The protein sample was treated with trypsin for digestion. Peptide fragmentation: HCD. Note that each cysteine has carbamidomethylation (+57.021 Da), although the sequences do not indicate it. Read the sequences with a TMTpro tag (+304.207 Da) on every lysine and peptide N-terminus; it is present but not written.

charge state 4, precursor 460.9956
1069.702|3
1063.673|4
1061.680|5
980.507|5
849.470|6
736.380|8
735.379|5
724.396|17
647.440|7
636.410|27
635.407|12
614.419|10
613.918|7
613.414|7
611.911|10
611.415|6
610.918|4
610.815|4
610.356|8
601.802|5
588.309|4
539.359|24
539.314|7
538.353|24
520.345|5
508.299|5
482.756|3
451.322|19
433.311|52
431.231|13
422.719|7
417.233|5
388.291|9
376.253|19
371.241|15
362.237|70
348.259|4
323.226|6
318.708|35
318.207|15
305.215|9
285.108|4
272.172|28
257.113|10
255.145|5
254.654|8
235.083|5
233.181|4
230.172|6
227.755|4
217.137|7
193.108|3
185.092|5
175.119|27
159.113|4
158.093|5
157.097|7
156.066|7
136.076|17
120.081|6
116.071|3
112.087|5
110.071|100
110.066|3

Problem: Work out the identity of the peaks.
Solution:
110.071  imm(H)
112.087  imm(R-17)
136.076  imm(Y)
158.093  y_1-17
175.119  y_1
254.654  y_4(2+)
255.145  y_2-17
272.172  y_2
305.215  whole tag
348.259  a_1
371.241  y_3
376.253  b_1
422.719  b_5-17(2+)
431.231  b_5(2+)
508.299  y_4
539.314  b_2
601.802  b_8-17(2+)
610.356  b_3
724.396  b_4
736.380  y_6
849.470  y_7
980.507  y_8

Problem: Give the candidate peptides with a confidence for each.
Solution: AYANHMINNHVPR (confident)

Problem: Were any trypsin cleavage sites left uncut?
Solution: The peptide contains none.

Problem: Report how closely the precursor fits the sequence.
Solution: The calculated m/z is 460.9945, so the error is +2.5 ppm.

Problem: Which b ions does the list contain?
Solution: b1, b2, b3, b4 and b5.